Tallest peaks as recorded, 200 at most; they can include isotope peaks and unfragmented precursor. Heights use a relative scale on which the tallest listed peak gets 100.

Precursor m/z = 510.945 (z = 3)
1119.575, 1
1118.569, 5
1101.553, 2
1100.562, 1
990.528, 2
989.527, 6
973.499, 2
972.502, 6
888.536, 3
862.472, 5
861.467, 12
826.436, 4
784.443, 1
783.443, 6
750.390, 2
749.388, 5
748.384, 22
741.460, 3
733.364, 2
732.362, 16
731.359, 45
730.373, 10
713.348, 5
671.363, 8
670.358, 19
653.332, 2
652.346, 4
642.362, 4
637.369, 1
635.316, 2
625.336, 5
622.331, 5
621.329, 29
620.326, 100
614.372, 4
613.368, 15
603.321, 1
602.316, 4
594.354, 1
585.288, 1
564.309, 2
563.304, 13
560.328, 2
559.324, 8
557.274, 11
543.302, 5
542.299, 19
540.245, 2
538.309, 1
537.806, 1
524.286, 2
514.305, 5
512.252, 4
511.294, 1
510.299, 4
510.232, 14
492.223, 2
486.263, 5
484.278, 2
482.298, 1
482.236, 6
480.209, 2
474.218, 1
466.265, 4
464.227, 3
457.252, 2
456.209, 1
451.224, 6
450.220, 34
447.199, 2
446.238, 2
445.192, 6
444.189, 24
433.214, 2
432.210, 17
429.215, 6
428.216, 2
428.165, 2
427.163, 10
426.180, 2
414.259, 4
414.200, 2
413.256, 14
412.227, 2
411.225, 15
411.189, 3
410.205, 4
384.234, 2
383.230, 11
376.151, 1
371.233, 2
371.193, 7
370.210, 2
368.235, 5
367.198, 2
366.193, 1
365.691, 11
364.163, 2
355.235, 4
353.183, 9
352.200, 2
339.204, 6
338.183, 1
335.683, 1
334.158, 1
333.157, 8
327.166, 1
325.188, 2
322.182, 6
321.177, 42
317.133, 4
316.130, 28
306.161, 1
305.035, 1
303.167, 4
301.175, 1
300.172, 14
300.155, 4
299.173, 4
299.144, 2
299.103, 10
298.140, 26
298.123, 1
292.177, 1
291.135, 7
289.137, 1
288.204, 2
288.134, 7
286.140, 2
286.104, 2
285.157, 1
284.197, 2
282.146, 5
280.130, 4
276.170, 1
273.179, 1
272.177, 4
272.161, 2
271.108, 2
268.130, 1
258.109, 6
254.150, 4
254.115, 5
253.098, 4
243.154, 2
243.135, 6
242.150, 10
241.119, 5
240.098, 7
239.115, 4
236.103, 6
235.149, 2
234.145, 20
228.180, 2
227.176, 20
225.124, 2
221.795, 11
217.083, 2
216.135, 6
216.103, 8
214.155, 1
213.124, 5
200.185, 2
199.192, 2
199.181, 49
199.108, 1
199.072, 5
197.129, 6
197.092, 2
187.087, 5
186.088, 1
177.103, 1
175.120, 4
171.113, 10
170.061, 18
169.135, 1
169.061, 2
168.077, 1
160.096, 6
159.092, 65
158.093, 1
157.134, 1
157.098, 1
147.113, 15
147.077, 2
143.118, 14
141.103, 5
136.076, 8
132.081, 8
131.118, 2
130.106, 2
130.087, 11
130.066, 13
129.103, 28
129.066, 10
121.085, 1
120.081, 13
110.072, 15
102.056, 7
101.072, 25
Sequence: LLWEQLQGLESSK
Estimated confidence: 0.99
Modifications: none; Bond coverage: 11 of 12; From protein: GRIP1-associated protein 1 (GRIPAP1, Q4V328); Protein positions: 205-217; Species: Homo sapiens; Stretches of unproven order: none
Annotated peaks:
101.072  imm(Q)
102.056  imm(E)
129.103  y1-18
130.087  y1-17
130.106  y1-18 iso1
143.118  internal-GL-28
147.113  y1
158.093  internal-QG-28
159.092  imm(W)
160.096  imm(W) iso1
171.113  internal-GL
186.088  internal-QG
199.072  internal-ES-18
199.181  a2
200.185  a2 iso1
214.155  internal-QL-28
216.135  y2-18
217.083  internal-ES
225.124  internal-LE-18
227.176  b2
228.180  b2 iso1
234.145  y2
235.149  y2 iso1
240.098  internal-EQ-18
242.150  internal-QL
243.135  internal-LE
243.154  internal-QL iso1
258.109  internal-EQ
272.177  internal-LW-28
273.179  internal-LW-28 iso1
282.146  internal-GLE-18
288.134  internal-WE-28
289.137  internal-WE-28 iso1
299.173  internal-LQG
300.155  internal-GLE
300.172  internal-LW
301.175  internal-LW iso1
303.167  y3-18
316.130  internal-WE
317.133  internal-WE iso1
321.177  y3
322.182  y3 iso1
353.183  internal-EQL-18
365.691  y7-18^2
366.193  y7-18^2 iso1
370.210  internal-QLQ
371.193  internal-EQL
413.256  b3
414.259  b3 iso1
426.180  internal-WEQ-18
428.216  internal-QGLE
429.215  internal-LWE
432.210  y4-18
433.214  y4-18 iso1
444.189  internal-WEQ
445.192  internal-WEQ iso1
450.220  y4
451.224  y4 iso1
486.263  y9-18^2
514.305  a4
524.286  b4-18
542.299  b4
543.302  b4 iso1
557.274  internal-LWEQ
563.304  y5
564.309  y5 iso1
602.316  y6-18
603.321  y6-18 iso1
620.326  y6
621.329  y6 iso1
622.331  y6 iso2
642.362  a5
652.346  b5-18
653.332  b5-17
670.358  b5
671.363  b5 iso1
730.373  y7-18
731.359  y7-17
732.362  y7-17 iso1
733.364  y7-17 iso2
748.384  y7
749.388  y7 iso1
750.390  y7 iso2
783.443  b6
784.443  b6 iso1
861.467  y8
862.472  y8 iso1
972.502  y9-17
973.499  y9-17 iso1
989.527  y9
990.528  y9 iso1
1100.562  y10-18
1101.553  y10-17
1118.569  y10
1119.575  y10 iso1

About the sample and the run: The sample was taken from Homo sapiens. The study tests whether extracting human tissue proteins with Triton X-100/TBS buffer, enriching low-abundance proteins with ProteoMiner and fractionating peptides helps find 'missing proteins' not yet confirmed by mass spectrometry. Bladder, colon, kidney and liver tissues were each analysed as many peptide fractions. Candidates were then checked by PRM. The sample: material: bladder tissue; method: LC-MS/MS, Q Exactive HF. Proteolysis was carried out with trypsin. Fragmentation was done with HCD.